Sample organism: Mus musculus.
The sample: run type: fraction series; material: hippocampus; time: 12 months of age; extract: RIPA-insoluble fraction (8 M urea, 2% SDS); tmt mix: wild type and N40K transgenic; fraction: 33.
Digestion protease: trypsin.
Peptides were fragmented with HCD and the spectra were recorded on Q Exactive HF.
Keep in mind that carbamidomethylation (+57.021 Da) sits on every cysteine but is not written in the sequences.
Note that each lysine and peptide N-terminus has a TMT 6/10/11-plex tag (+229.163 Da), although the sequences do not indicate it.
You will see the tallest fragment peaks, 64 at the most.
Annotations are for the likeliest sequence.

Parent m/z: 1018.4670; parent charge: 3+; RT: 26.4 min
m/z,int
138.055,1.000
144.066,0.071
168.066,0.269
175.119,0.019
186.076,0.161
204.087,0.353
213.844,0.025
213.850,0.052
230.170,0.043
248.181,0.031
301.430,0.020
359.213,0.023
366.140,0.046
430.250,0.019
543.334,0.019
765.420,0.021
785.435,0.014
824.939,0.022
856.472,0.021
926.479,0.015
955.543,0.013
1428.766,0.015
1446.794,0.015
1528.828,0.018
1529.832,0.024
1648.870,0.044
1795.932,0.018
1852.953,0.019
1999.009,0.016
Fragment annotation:
- 175.119: y(1)+
- 359.213: b(1)+
- 430.250: b(2)+
- 543.334: b(3)+
- 785.435: b(5)+
- 856.472: b(6)+
- 955.543: b(7)+
- 138.055: HexNAc fragment
- 144.066: HexNAc fragment
- 168.066: HexNAc-2H2O
- 186.076: HexNAc-H2O
- 204.087: HexNAc
- 366.140: HexHexNAc
- 824.939: Y1++
- 926.479: Y2++
- 1648.870: Y1+
- 230.170: whole tag
Likeliest peptide: EALNQAVNTTR plus an N-glycan near 1607 Da; its composition is open, taking the precursor as the M+1 isotope peak
Probability correct: 0.90